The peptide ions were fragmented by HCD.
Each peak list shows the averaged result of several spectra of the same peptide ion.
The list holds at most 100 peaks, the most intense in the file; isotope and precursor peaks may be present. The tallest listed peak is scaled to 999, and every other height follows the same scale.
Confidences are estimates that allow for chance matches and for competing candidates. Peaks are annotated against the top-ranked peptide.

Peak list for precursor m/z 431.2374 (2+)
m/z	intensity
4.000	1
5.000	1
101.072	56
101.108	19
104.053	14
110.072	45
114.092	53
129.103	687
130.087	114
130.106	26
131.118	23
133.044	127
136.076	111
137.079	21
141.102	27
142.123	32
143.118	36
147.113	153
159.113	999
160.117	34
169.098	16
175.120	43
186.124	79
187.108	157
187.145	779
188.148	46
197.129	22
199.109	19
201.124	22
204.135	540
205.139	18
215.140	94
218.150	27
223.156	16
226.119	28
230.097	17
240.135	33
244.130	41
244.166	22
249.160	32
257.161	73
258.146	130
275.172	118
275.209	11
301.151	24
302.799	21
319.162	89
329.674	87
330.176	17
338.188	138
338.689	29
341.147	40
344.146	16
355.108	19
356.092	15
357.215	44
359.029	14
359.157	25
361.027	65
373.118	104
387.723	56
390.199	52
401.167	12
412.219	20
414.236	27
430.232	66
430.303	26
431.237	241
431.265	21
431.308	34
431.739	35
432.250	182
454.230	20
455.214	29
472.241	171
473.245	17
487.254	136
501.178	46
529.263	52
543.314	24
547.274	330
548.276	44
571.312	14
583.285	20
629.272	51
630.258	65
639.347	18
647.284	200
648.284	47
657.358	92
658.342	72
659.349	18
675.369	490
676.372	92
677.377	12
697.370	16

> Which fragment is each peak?
147.113 → y1 +K
204.135 → y2 +G
319.162 → y3 +D
547.274 → y5 +DL
675.369 → y6 +K
338.188 → y6²⁺
387.723 → y7²⁺ +V
187.108 → b2 +SV
543.314 → b5 +KDL
658.342 → b6 +D
329.674 → b6²⁺
129.103 → y1-H2O
130.087 → y1-NH3
186.124 → y2-H2O
301.151 → y3-H2O
414.236 → y4-H2O
529.263 → y5-H2O
657.358 → y6-H2O
169.098 → b2-H2O
412.219 → b4-H2O
159.113 → a2
431.237 → precursor²⁺
244.130 → internal KD
344.146 → internal DLD
357.215 → internal KDL
401.167 → internal DLDG
472.241 → internal KDLD
101.108 → imm(K)
130.106 → y1-H2O iso1
160.117 → a2 iso1
205.139 → y2 iso1
330.176 → b6²⁺ iso1
338.689 → y6²⁺ iso1
431.739 → precursor²⁺ iso1
473.245 → internal KDLD iso1
548.276 → y5 iso1
659.349 → b6 iso1
676.372 → y6 iso1
677.377 → y6 iso2

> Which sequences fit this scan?
SVKDLDGK [99%]

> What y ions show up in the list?
y1, y2, y3, y5, y6 and y7.